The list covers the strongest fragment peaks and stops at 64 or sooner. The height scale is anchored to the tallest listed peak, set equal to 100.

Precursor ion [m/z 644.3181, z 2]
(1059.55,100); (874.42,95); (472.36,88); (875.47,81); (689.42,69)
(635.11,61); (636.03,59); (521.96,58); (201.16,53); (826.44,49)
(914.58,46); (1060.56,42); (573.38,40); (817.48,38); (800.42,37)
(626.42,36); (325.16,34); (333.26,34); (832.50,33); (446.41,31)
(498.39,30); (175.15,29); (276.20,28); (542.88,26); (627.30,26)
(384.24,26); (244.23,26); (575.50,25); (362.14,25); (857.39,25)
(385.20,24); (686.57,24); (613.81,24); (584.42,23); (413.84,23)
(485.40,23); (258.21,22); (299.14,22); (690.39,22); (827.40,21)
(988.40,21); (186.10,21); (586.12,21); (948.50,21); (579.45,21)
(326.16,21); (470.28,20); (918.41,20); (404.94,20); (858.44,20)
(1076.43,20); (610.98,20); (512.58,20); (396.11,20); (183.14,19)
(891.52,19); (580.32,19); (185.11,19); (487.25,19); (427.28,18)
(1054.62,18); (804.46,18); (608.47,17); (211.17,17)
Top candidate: EVGGAGQNELGTR
Match probability: 99%
Elemental formula: C51H86N18O21 | Calculated mass: 1286.6215 Da | Error: +0.1 ppm | Explained intensity: 34% | Bonds covered: 9 of 12 | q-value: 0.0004 | Measured neutral mass: 1286.622 Da
Fragment matches: 1059.55 -> y11+, 874.42 -> y8+, 689.42 -> y6+, 635.11 -> parent-H2O++, 201.16 -> a2+, 1060.56 -> y11+ M+1, 817.48 -> y7+, 325.16 -> b4-H2O+, 333.26 -> y3+, 446.41 -> y4+, 175.15 -> y1+, 276.20 -> y2+, 575.50 -> y5+, 258.21 -> a3+ or y2-H2O+, 690.39 -> y6+ M+1, 211.17 -> b2-H2O+

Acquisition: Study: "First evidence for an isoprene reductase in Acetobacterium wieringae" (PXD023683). Recorded for this sample: organism: enrichment culture (Acetobacterium wieringae and Comamonas sp.); material: cells; medium: H2/bicarbonate minimal medium; treatment: no isoprene; time: 10 days. Peptides were produced with trypsin as the protease. MS2 spectra: HCD, acquired on Orbitrap Fusion Lumos. Low-resolution MS/MS; allow 0.5 m/z on fragment masses.